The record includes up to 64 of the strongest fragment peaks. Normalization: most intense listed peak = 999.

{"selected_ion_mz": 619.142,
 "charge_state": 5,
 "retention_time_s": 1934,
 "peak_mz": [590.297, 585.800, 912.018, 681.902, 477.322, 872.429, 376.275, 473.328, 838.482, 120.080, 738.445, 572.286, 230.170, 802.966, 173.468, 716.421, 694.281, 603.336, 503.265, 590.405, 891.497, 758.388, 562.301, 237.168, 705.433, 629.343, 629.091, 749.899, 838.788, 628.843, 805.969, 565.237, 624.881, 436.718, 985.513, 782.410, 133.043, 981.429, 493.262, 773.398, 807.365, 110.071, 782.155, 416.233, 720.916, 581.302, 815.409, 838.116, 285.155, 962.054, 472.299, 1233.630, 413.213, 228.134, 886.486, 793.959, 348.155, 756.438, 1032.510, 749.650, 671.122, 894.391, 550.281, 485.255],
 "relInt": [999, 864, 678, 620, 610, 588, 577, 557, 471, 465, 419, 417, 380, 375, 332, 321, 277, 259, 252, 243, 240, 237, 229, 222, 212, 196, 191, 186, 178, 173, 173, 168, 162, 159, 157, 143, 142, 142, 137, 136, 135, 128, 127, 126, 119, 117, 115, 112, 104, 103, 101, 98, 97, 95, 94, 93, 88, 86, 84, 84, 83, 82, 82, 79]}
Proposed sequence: (+229.16)-ADSSPAGGLNAVFAEINK(+229.16)GEDITK(+229.16) (almost certain)
Modifications: a TMT 6/10/11-plex tag on the N-terminus, a TMT 6/10/11-plex tag on K18 and a TMT 6/10/11-plex tag on K24
Elemental formula: C127[13C]12H226N31[15N]3O44
Bond coverage: 18 of 23
Source protein: Adenylyl cyclase-associated protein (CTHT_0034130, G0S645)
Position in protein: 303-326
Taxon: Chaetomium thermophilum
Measured neutral mass: 3090.674 Da
Fragment assignments: y1 +K(+229.16) 376.28 | y2 +T 477.32 | y3 +I 590.41 | y4 +D 705.43 | y6 +GE 891.50 | y7++ +K(+229.16) 624.88 | y8++ +N 681.90 | y9++ +I 738.45 | y10++ +E 802.97 | y11++ +A 838.48 | y12++ +F 912.02 | b2 +(+229.16)-AD 416.23 | b3 +S 503.27 | b4 +S 590.30 | b6 +PA 758.39 | b7 +G 815.41 | b8 +G 872.43 | b9 +L 985.51 | y10-H2O++ 793.96 | b3-H2O 485.26 | b4-H2O 572.29 | a4 562.30 | internal LN 228.13 | internal GLN 285.16 | internal FAE 348.16 | immonium F 120.08 | tag ion 230.17

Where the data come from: Derived from Thermochaetoides thermophila. Sample conditions: strain: CGMCC 3.17990; material: mycelium; medium: CCM medium; time: 3 days growth; temperature: 30, 50 and 55 °C mixed in one TMT set; fraction: 2. The protein sample was treated with trypsin for digestion. The fragmentation method was HCD, and the measurements were made on Q Exactive Plus.